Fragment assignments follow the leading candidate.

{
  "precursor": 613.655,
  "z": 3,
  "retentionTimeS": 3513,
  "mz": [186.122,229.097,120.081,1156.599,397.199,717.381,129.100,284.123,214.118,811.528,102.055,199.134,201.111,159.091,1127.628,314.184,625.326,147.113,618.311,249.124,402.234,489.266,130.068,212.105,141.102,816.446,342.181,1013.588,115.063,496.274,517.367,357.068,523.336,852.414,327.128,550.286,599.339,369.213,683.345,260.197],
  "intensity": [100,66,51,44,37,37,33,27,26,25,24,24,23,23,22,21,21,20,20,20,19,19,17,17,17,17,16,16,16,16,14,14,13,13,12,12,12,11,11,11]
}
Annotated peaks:
mz,ion
147.113,y1
402.234,y4
489.266,y5
618.311,y6
717.381,y7
816.446,y8
1156.599,y11
229.097,b3
342.181,b4
683.345,b7
314.184,a4
102.055,immonium E
159.091,immonium W
Peptide call: GGNIPMIPGWVVESPTGK
Confidence: 0.99
Modified residues: none; Molecular formula: C83H131N21O24S; Measured neutral mass: 1837.943 Da

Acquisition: The digestion used trypsin.